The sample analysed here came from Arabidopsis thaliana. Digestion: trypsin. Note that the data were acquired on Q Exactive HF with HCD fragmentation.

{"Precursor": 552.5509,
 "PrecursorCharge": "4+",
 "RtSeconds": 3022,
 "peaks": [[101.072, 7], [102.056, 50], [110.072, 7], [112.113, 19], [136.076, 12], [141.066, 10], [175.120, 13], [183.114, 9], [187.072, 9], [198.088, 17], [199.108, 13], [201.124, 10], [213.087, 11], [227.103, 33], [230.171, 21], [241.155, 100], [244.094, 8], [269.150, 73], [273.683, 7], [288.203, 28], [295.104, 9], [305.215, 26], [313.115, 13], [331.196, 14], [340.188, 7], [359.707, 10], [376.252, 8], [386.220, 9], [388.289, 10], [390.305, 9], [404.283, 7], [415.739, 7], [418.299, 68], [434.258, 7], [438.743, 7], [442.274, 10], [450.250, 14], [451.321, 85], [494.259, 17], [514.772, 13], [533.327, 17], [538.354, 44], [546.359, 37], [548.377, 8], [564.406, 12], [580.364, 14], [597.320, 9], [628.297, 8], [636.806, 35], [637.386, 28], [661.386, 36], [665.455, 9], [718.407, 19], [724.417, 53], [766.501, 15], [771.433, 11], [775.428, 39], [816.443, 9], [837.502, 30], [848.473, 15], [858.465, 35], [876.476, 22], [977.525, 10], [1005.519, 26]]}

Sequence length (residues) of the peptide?
Its length is 14 residues.

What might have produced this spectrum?
[TMTpro]-HSLEQEEDIGNISK[TMTpro]
Est. probability: 99%
Close rivals: none

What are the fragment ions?
y(1)+: 451.32
y(2)+: 538.35
b(1)+: 442.27
b(4)+: 771.43
b(4)++: 386.22
b(5)++: 450.25
b(6)++: 514.77
b(8)++: 636.81
b(8)-NH3++: 628.30
immonium Q: 101.07
immonium E: 102.06
immonium H: 110.07
whole tag: 305.22

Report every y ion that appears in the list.
y1 and y2.

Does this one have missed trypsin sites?
No, none.